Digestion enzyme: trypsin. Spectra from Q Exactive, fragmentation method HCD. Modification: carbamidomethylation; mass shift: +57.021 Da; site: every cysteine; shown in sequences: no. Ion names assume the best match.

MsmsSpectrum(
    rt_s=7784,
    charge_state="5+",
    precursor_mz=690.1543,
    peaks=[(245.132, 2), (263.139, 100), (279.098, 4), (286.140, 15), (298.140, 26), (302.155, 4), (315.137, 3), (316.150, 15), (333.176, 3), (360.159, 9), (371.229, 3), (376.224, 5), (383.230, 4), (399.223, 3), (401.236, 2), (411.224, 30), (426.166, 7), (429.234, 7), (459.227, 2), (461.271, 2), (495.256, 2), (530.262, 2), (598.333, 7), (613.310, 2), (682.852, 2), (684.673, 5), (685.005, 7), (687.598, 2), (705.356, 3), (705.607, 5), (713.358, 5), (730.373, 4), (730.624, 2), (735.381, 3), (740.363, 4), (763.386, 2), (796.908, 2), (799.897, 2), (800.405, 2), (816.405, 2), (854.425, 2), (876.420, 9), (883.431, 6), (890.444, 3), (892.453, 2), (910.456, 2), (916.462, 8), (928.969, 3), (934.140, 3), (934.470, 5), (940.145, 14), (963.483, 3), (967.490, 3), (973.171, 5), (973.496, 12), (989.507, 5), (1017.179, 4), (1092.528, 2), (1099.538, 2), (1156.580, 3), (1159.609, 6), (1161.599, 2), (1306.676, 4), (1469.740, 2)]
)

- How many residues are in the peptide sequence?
  Residues: 30.

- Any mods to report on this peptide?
  No modifications to list.

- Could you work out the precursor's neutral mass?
  The calculation (m/z − 1.00728) × 5 returns 3445.735 Da.

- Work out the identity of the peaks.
  m/z 333.18: y3 +GEK
m/z 461.27: y4 +K
m/z 598.33: y5 +H
m/z 713.36: y6 +D
m/z 876.42: y7 +Y
m/z 989.51: y8 +L
m/z 495.26: y8 2+
m/z 1159.61: y10 +GL
m/z 1306.68: y11 +F
m/z 1469.74: y12 +Y
m/z 735.38: y12 2+
m/z 799.90: y13 2+ +E
m/z 1099.54: y18 2+
m/z 883.43: y22 3+
m/z 916.46: y23 3+ +V
m/z 940.15: y24 3+ +A
m/z 973.17: y25 3+ +V
m/z 286.14: b3 +GID
m/z 399.22: b4 +L
m/z 530.26: b5 +M
m/z 763.39: b20 3+
m/z 316.15: y3-NH3
m/z 371.23: a4
m/z 302.16: MVA internal
m/z 360.16: DLM internal
m/z 459.23: DLMV internal
m/z 800.41: y13 2+ isotope

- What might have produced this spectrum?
  GIDLMVAVAEHLNLDEKEYFGLLYDHKGEK
Confidence in the match: 99%

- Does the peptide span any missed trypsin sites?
  Count: 2. Location: after K17 and K27.

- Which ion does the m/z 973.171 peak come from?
  m/z 973.171 is assigned as y25 3+, that is, the last 25 residues (VAVAEHLNLDEKEYFGLLYDHKGEK), charge 3+.